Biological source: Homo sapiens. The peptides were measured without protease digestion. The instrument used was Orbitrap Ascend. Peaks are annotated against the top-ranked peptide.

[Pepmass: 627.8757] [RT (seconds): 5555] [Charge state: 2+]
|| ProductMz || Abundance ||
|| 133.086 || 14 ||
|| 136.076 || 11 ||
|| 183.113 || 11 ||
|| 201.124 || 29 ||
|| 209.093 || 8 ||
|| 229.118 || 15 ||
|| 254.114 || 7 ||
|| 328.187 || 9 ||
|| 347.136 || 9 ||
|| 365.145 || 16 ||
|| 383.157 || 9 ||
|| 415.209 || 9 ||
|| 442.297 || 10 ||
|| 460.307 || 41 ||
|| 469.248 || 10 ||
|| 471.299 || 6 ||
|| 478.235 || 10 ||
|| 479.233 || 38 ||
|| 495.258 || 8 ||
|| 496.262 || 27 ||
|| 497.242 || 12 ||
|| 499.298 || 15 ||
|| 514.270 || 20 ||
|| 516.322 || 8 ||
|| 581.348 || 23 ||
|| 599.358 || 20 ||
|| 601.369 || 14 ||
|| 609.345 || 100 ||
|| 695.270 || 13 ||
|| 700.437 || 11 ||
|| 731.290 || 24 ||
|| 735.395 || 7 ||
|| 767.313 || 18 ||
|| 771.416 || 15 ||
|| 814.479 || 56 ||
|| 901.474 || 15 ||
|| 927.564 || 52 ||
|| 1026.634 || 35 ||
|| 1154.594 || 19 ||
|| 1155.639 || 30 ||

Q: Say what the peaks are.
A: 601.369 (y5); 700.437 (y6); 814.479 (y7); 927.564 (y8); 1026.634 (y9); 229.118 (b2); 328.187 (b3); 201.124 (a2)

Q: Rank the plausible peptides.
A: {"EVVINVNNILK": "almost certain"}

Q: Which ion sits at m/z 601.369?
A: What appears at m/z 601.369 is y5, namely the last 5 residues (NNILK), charge 1+.

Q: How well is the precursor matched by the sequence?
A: Theory gives m/z 627.8744; the error is then +2.0 ppm.

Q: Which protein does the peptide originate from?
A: Nuclear pore complex protein Nup133 (NUP133, Q8WUM0), residues 723 to 733.